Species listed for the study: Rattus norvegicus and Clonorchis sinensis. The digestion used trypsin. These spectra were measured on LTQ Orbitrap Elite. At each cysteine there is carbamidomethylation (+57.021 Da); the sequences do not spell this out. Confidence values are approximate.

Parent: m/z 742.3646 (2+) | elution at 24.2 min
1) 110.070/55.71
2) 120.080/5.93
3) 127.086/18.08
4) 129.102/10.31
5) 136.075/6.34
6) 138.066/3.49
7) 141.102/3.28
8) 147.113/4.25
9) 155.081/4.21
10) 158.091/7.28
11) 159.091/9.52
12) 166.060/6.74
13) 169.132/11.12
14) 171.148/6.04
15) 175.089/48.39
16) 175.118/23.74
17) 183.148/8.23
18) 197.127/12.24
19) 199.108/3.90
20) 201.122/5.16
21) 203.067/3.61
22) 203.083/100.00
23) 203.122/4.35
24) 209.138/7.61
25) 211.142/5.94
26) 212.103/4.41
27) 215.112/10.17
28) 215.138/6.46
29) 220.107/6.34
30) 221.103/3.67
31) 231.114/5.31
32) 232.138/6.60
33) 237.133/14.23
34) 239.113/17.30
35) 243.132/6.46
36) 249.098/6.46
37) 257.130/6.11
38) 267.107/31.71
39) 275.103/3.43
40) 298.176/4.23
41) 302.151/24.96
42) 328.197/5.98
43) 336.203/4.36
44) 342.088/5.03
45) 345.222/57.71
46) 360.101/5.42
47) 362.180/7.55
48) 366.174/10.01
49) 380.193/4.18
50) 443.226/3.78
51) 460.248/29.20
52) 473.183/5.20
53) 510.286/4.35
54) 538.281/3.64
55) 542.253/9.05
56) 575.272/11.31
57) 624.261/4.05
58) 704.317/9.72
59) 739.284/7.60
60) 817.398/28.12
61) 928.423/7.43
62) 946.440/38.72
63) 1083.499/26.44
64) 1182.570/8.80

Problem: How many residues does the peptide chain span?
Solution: A total of 13 residues.

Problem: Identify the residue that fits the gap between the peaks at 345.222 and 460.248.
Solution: A residue mass of 115.027, that of aspartate (D), matches the observed gap of 115.026.

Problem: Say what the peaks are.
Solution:
- 175.118: y1
- 232.138: y2
- 345.222: y3
- 460.248: y4
- 575.272: y5
- 704.317: y6
- 817.398: y7
- 946.440: y8
- 1083.499: y9
- 542.253: y9^2
- 1182.570: y10
- 203.083: b2
- 302.151: b3
- 538.281: b5
- 158.091: y1-17
- 215.112: y2-17
- 328.197: y3-17
- 443.226: y4-17
- 928.423: y8-18
- 175.089: a2
- 510.286: a5
- 203.122: internal MV-28
- 209.138: internal VH-28
- 215.138: internal EL-28
- 231.114: internal MV
- 237.133: internal VH
- 239.113: internal HE-28
- 243.132: internal EL
- 249.098: internal HE-18
- 267.107: internal HE
- 336.203: internal VVH
- 342.088: internal EDD-18
- 360.101: internal EDD
- 366.174: internal VHE
- 473.183: internal LEDD
- 110.070: immonium H

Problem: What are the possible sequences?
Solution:
1. AMVVHELEDDLGR (0.99)